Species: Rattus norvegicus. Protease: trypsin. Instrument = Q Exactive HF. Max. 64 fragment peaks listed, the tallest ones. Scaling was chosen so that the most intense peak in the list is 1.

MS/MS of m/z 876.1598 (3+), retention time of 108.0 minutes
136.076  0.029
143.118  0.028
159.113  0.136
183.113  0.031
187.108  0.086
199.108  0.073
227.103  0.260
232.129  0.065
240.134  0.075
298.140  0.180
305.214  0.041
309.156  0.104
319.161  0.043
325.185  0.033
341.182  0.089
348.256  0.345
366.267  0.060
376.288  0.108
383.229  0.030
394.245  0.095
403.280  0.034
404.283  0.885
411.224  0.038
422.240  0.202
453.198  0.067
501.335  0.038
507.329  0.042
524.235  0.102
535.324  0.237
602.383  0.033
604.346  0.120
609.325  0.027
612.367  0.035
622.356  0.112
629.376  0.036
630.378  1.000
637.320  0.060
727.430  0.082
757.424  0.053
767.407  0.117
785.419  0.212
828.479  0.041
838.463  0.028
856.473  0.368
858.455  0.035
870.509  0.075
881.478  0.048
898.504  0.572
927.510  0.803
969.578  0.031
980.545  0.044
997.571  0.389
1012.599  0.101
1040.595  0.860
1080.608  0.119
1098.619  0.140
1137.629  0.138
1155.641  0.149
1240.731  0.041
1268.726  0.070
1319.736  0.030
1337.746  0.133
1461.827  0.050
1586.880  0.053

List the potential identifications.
{"(+304.21)-VPEPEAIPPNILSYLVTGISVN": "very high"}

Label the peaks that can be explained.
immonium Y: 136.076
internal SV-CO: 159.113
internal SV: 187.108
internal PE-CO: 199.108
internal PE: 227.103
y2: 232.129
internal PEA: 298.140
intact tag: 305.214
internal PPN: 309.156
y3: 319.161
internal PNI: 325.185
a1: 376.288
b1: 404.283
internal PEAI: 411.224
internal IPPN: 422.240
internal PEPE: 453.198
b2: 501.335
internal PEPEA: 524.235
internal PPNIL: 535.324
a3: 602.383
b3-H2O: 612.367
internal PPNILS: 622.356
b3: 630.378
internal PEPEAI: 637.320
b4: 727.430
a5: 828.479
b5-H2O: 838.463
b5: 856.473
b6: 927.510
a7: 1012.599
b7: 1040.595
b11: 1461.827
y15: 1586.880

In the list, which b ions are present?
b1, b2, b3, b4, b5, b6, b7 and b11.

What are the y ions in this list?
y2, y3 and y15.